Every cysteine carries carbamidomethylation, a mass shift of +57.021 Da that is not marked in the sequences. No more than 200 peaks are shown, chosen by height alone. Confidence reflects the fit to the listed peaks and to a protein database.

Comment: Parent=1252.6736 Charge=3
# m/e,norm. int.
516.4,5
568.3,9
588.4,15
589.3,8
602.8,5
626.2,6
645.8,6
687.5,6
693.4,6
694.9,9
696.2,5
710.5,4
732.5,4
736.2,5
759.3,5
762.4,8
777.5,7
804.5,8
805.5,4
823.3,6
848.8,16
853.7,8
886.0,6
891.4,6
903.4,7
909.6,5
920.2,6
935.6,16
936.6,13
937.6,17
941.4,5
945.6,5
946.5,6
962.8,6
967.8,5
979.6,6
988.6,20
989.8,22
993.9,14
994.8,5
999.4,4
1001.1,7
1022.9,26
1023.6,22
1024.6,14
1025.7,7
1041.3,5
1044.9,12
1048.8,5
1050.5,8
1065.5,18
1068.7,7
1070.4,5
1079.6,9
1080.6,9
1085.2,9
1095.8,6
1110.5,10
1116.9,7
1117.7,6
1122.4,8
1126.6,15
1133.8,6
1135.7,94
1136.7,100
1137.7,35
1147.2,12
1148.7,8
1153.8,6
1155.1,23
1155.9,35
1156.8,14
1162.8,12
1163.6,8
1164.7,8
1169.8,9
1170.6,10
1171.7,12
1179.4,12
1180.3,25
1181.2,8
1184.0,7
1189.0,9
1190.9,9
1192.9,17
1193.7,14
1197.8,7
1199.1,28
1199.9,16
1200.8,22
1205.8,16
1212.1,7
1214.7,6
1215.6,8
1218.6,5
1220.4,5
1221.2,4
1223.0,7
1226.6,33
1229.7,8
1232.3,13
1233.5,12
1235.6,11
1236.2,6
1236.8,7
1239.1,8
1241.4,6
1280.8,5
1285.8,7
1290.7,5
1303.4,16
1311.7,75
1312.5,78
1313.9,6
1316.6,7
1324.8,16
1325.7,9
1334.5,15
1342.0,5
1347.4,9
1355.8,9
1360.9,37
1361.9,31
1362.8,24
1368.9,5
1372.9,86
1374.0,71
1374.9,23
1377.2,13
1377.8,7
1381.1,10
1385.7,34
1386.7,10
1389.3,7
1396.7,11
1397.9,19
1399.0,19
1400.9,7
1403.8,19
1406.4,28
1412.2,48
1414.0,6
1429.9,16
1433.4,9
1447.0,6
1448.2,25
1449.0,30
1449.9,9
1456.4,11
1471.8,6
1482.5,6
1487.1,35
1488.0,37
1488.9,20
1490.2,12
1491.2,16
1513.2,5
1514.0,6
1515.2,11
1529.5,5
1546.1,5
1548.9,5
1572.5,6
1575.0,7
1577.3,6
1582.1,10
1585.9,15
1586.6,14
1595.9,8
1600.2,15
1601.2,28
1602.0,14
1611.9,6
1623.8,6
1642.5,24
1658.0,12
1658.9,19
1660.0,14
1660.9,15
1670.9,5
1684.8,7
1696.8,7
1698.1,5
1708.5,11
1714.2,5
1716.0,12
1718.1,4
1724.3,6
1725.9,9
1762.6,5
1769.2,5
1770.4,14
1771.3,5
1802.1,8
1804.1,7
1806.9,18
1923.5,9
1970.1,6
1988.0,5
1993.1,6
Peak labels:
y5 588.4
y8 935.6
y9 1048.8
y10 1162.8
y12 1372.9
y13 1487.1
y14 1600.2
y23^2 1199.1
b9 988.6
b13 1360.9
b16 1658.0
b18 1802.1
b21^2 1022.9
b24^2 1192.9
b25^2 1241.4
y14-H2O 1582.1
b25-H2O^2 1232.3
b10 or b23^2 1135.7
y5+i 589.3
b13+i 1361.9
y12+i 1374.0
y13+i 1488.0
Top hit: (+26.02)-LEELGVHAIM(+15.99)PGASPIGSGQGILNPLNLSFIIEQAK 30%
Precursor neutral mass: 3754.999 Da

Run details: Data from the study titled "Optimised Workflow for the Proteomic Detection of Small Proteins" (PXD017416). The sample originates from Bacillus subtilis subsp. subtilis str. 168. Digestion enzyme: trypsin. Ions fragmented via CID. Fragments were measured at unit resolution, so match them within 0.5 m/z.